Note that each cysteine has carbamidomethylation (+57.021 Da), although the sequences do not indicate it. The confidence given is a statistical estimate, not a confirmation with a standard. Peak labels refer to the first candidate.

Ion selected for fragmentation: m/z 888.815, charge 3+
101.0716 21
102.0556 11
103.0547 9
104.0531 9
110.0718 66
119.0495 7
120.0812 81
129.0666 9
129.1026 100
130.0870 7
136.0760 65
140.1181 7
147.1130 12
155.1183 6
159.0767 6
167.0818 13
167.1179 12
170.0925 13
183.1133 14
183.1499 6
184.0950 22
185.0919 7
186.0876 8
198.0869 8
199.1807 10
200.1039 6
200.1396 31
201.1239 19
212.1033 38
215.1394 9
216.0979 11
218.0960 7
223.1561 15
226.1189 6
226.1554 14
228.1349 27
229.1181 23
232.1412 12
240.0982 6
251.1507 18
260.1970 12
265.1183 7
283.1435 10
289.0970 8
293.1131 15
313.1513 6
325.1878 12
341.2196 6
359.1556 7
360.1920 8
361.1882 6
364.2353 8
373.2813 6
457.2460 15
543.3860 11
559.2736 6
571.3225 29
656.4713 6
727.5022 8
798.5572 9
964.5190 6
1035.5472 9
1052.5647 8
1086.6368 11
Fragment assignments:
101.0716  immonium Q
102.0556  immonium E
110.0718  immonium H
129.1026  y1-18
130.0870  y1-17
147.1130  y1
201.1239  a2
229.1181  b2
260.1970  y2
373.2813  y3
543.3860  y5
656.4713  y6
727.5022  y7
964.5190  b9
1035.5472  b10
1086.6368  y10
Putative peptide: DLLPSHSTIAK(succ)ESVCQAALGLILK
ID confidence: very likely
Mods: succinylation on K11
Formula: C117H198N30O38S
Share of listed intensity explained: 33%
Species: Mus musculus
Measured neutral mass: 2663.423 Da
Stretches of unproven order: D1-L2, L3-I9, K11-V14, C15-A17, G20-L21

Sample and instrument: In terms of species, the sample is from Mus musculus. Recorded for this sample: strain: C57BL/6; material: brain tissue; treatment: sham (saline injection); time: 3 days after surgery; extract: succinyllysine-enriched peptides. Proteins were subjected to digestion with trypsin. Precursors were fragmented using HCD; instrument: Q Exactive HF.